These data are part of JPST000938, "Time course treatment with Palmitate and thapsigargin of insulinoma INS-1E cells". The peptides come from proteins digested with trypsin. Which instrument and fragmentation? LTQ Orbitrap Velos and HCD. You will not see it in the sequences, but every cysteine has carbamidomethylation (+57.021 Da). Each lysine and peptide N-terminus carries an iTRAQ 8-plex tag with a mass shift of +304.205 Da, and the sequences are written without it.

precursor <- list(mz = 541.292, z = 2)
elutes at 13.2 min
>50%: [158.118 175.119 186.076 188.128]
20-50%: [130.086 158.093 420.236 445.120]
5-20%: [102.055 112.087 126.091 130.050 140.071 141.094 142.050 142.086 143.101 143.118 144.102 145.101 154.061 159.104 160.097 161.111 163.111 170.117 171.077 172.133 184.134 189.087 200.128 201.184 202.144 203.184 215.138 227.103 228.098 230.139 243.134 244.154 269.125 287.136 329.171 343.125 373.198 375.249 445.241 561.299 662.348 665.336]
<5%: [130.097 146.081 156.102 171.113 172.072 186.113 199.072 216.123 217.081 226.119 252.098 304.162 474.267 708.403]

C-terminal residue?
R (arginine).

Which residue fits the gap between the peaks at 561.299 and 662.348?
The gap comes to 101.049. The residue that fits is threonine (T), residue mass 101.048.

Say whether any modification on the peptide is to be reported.
The answer is no.

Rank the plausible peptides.
DTSGLER [high, 99%]

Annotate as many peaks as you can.
175.119,y1
304.162,y2
474.267,y4
561.299,y5
662.348,y6
420.236,b1
665.336,b4
158.093,y1-NH3
287.136,y2-NH3
102.055,immonium E
112.087,immonium R-NH3

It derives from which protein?
Pinin (Pnn, D3ZAY8, Rattus norvegicus), residues 668 to 674.